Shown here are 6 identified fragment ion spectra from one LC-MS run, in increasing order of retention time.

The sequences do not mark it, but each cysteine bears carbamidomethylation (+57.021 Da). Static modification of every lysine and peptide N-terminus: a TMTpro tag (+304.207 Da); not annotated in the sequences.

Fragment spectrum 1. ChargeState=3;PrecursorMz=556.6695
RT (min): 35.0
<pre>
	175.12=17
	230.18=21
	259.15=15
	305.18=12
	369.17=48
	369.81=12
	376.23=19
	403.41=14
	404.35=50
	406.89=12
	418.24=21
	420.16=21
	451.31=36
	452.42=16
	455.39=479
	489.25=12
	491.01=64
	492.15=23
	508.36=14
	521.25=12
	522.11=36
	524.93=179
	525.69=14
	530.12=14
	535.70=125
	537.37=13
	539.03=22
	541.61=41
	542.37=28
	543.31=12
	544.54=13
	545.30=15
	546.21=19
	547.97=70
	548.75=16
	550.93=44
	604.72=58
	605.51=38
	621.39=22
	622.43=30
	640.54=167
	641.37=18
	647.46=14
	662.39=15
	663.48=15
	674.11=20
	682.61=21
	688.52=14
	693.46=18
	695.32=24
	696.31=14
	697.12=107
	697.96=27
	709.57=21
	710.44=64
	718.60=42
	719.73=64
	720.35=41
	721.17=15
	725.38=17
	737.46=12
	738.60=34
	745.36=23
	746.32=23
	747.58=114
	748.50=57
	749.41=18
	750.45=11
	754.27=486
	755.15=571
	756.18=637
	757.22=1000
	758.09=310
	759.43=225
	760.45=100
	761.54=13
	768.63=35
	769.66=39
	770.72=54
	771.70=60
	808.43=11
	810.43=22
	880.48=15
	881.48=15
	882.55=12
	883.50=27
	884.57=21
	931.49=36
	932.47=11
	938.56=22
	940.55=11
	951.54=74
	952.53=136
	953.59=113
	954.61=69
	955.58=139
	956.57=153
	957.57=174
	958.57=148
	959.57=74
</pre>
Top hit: KGDAEVAITR [near certain, 99%]
Monoisotopic mass: 1666.9863 Da
Fragment annotation: b3 2+ = 455.39; b7 2+ = 640.54; b8 2+ = 697.12; a1 = 709.57; b9 2+ = 747.58; y7 = 759.43; y7 iso1 = 760.45; y9 = 931.49; y9 iso1 = 932.47; a4 = 952.53

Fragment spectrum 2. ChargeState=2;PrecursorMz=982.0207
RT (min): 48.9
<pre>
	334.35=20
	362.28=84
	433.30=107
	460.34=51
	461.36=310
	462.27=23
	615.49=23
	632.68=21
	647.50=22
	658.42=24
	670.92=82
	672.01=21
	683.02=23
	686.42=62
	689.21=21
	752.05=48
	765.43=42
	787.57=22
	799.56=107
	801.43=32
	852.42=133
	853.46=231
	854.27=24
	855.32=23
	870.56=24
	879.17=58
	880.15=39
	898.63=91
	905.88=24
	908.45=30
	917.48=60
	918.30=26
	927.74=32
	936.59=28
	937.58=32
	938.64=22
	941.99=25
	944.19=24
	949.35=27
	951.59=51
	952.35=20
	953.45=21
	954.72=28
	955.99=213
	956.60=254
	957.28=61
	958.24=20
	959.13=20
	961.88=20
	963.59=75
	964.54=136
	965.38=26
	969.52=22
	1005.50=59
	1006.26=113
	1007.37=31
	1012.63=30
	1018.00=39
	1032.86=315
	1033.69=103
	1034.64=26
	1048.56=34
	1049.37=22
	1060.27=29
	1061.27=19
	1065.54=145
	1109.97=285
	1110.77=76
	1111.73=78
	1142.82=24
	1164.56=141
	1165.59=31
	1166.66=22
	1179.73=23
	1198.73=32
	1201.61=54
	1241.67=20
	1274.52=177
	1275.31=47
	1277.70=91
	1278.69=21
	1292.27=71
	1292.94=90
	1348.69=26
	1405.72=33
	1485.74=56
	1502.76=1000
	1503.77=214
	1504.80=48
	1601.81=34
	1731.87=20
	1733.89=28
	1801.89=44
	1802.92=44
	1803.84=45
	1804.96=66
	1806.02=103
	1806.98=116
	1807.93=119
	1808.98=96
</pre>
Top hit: GVPGAIVNVSSQCSQR [near certain, 99%]
Monoisotopic mass: 1962.0277 Da
Fragment annotation: a1 = 334.35; b1 = 362.28; a2 = 433.30; b2 = 461.36; b2 iso1 = 462.27; b4 = 615.49; a5 = 658.42; b5 = 686.42; y14 2+ = 752.05; y6 = 765.43; b6 = 799.56; y15 2+ = 801.43; y7 = 852.42; a7 = 870.56; b7 = 898.63; y8 = 951.59; b8 = 1012.63; y9-NH3 = 1048.56; y9-NH3 iso1 = 1049.37; y9 = 1065.54; b9 = 1111.73; y10 = 1164.56; y10 iso1 = 1165.59; b10 = 1198.73; y11 = 1277.70; y11 iso1 = 1278.69; y12 = 1348.69; y13 = 1405.72; y14-NH3 = 1485.74; y14 = 1502.76; y14 iso1 = 1503.77; y15 = 1601.81

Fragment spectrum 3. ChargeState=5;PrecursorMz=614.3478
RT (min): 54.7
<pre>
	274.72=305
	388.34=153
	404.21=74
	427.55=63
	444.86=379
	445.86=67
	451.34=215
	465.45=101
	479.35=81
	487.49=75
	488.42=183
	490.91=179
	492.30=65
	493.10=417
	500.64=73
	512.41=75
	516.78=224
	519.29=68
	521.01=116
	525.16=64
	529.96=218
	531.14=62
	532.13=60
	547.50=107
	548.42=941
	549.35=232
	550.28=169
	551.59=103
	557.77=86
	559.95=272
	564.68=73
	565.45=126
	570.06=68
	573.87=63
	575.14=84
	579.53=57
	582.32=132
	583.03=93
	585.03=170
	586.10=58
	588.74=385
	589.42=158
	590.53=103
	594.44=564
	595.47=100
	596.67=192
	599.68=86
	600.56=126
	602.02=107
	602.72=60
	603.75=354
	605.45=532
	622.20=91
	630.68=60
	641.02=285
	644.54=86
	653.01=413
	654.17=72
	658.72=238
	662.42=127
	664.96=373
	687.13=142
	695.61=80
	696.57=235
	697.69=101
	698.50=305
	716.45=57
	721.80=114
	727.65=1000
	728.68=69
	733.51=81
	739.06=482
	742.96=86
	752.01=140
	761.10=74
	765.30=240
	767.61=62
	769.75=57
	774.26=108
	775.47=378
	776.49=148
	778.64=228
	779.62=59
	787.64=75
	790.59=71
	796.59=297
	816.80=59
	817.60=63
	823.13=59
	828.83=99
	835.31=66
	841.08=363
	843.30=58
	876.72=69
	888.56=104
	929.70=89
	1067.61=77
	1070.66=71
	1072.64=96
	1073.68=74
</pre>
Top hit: VADGQISTEVSEAPVANDKPK [near certain, 99%]
Monoisotopic mass: 3066.7019 Da
Fragment annotation: y2 2+ = 274.72; b1 = 404.21; y1 = 451.34; y3 2+ = 490.91; y2 = 548.42; y2 iso1 = 549.35; y10 3+ = 559.95; y11 3+ = 588.74; y5 2+ = 605.45; y6 2+ = 641.02; b10 2+ = 653.01; y13 3+ = 664.96; b11 2+ = 696.57; y14 3+ = 698.50; y15 3+ = 727.65; y8 2+ = 739.06; b12-H2O 2+ = 752.01; b12 2+ = 761.10; b5 = 775.47; b5 iso1 = 776.49; b13 2+ = 796.59; b6 = 888.56

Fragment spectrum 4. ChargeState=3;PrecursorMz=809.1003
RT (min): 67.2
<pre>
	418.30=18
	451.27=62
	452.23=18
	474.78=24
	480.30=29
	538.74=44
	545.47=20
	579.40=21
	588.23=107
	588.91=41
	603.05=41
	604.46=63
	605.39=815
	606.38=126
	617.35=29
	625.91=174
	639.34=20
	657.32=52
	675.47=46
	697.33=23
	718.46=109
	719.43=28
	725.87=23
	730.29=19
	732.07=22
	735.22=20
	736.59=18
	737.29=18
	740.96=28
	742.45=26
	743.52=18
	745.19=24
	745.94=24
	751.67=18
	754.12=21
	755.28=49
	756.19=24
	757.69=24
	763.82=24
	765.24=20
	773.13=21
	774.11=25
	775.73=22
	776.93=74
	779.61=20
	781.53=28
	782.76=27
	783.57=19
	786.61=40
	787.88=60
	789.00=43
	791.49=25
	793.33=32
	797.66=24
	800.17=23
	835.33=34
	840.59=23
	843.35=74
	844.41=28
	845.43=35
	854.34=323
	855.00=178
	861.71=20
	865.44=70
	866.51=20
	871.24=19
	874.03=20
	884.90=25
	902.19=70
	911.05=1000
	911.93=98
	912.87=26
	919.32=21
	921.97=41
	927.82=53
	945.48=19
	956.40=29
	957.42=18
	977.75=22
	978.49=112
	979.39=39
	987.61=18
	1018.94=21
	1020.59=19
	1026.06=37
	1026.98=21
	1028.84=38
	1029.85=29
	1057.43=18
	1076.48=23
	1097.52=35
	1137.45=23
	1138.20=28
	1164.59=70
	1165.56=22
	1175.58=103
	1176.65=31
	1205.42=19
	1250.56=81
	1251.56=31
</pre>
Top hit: EACTVLGEGGDSGGLIPGK [very likely, 90%]
Monoisotopic mass: 2424.2816 Da
Fragment annotation: y1 = 451.27; y1 iso1 = 452.23; y3 = 605.39; y3 iso1 = 606.38; y4 = 718.46; y4 iso1 = 719.43; b15 2+ = 854.34; b5 = 865.44; b5 iso1 = 866.51; b16 2+ = 911.05; b6 = 978.49; b6 iso1 = 979.39; b8 = 1164.59; b8 iso1 = 1165.56

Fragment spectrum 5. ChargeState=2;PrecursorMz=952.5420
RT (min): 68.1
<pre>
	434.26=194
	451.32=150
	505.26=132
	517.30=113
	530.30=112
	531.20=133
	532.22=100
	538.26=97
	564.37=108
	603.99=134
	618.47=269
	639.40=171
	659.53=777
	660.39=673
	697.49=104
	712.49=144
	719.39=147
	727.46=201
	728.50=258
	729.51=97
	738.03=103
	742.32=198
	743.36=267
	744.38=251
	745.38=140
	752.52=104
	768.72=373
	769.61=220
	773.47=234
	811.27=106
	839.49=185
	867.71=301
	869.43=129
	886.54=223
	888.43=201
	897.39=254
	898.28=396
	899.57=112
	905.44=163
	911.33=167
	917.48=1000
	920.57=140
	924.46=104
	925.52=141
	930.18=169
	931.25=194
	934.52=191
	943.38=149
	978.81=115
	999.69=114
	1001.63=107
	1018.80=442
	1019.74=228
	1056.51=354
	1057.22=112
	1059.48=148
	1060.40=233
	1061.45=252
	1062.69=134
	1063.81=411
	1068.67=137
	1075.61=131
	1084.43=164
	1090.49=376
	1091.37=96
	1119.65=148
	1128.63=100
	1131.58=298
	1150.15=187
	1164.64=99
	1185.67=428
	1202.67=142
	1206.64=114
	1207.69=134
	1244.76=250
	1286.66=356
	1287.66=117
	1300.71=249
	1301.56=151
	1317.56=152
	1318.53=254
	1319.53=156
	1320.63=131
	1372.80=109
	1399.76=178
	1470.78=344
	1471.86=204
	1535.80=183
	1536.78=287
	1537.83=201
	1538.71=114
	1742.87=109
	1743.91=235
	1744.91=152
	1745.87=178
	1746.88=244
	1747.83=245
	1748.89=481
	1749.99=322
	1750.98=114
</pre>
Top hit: EALTGELLLQTQQR [near certain, 99%]
Monoisotopic mass: 1903.0699 Da
Fragment annotation: b1 = 434.26; b2 = 505.26; b3 = 618.47; b4 = 719.39; y6 = 773.47; y7 = 886.54; b6 = 905.44; y8 = 999.69; b7 = 1018.80; b7 iso1 = 1019.74; y9 = 1128.63; b8 = 1131.58; y10 = 1185.67; b9 = 1244.76; y11 = 1286.66; y11 iso1 = 1287.66; b10 = 1372.80; y12 = 1399.76; y13 = 1470.78; y13 iso1 = 1471.86

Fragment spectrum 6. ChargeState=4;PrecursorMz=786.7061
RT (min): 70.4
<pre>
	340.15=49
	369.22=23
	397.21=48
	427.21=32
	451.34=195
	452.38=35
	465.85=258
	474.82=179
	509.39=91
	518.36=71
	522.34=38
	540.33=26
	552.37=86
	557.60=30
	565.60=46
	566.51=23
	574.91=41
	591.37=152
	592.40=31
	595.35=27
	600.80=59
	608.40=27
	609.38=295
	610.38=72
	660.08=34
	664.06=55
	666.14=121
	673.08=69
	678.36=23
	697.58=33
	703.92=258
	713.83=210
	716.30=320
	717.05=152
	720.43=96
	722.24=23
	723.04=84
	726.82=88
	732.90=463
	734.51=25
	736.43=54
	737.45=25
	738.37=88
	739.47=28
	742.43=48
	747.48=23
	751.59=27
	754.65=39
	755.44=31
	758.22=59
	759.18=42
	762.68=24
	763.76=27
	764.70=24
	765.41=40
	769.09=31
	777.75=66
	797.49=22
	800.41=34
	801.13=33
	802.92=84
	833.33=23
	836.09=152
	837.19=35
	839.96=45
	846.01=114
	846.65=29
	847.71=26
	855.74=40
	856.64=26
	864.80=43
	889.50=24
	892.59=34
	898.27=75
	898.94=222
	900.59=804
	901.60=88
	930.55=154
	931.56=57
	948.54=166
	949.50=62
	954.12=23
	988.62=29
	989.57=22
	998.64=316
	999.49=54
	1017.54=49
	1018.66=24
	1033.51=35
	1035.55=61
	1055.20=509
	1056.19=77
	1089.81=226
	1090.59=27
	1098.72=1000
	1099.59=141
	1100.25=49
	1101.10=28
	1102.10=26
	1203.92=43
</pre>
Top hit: EEPPKELPAAEPVLSPLEGTK [near certain, 99%]
Monoisotopic mass: 3142.7947 Da
Fragment annotation: y1 = 451.34; y1 iso1 = 452.38; y6 2+ = 474.82; y2 = 552.37; y3-H2O = 591.37; y3 = 609.38; y3 iso1 = 610.38; b7 2+ = 716.30; y4-H2O = 720.43; y4 = 738.37; b10 2+ = 836.09; b11 2+ = 900.59; y6-H2O = 930.55; y6 = 948.54; y6 iso1 = 949.50; b13 2+ = 998.64; y7 = 1035.55; b14 2+ = 1055.20; b15-H2O 2+ = 1089.81; b15 2+ = 1098.72

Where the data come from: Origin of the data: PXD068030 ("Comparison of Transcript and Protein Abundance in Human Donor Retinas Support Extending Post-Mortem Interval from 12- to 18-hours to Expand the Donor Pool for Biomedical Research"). Organism: Homo sapiens. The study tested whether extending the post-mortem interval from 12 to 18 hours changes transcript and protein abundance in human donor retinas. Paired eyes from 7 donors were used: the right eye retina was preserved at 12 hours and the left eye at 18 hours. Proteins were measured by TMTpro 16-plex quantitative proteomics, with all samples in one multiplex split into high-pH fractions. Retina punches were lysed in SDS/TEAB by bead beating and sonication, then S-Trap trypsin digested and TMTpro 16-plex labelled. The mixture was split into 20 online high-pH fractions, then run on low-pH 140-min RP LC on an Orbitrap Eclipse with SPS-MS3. Sample details: material: retina (macular punch inferior to fovea); mixed in multiplex: post-mortem interval 12 h and 18 h, 7 donors; fraction: high pH fraction 26% acetonitrile. Digestion enzyme: trypsin. Peptides were fragmented with CID and the spectra were recorded on Orbitrap Eclipse. Fragment m/z values are accurate only to about 0.5.